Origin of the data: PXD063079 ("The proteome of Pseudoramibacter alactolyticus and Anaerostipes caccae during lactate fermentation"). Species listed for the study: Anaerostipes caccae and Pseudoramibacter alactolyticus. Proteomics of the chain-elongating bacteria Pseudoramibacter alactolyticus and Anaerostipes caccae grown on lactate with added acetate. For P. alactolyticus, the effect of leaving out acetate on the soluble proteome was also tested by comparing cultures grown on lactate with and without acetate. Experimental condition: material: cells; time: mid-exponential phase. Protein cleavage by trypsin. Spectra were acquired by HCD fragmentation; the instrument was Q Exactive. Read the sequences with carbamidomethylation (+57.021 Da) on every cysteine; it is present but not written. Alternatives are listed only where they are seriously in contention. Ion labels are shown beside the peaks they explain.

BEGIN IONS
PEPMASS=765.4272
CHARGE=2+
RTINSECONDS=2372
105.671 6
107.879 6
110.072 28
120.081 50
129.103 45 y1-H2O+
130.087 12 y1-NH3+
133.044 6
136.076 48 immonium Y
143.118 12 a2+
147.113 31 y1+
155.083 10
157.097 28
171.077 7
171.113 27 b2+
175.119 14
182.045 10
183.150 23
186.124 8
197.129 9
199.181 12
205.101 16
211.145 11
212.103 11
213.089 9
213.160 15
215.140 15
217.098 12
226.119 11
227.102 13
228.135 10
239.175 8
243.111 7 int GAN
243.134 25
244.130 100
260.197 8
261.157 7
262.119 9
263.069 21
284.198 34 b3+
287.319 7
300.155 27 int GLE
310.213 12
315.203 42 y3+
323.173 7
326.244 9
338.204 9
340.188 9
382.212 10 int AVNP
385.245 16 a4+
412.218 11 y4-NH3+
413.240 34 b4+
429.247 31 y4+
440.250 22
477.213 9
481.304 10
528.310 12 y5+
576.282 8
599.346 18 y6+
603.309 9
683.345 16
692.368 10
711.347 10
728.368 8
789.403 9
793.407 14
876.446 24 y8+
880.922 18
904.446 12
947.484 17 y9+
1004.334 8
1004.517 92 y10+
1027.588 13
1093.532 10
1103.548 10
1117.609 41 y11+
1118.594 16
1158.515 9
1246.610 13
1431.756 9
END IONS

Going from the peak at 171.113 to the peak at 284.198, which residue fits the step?
The match is leucine or isoleucine (L/I): gap 113.085, residue mass 113.084.

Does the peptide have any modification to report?
No reportable modification.

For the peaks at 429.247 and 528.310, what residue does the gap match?
Measured gap 99.063 versus residue mass 99.068: a match to valine (V).

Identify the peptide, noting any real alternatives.
LGLELGANYAVNPAK [fairly high, 90%]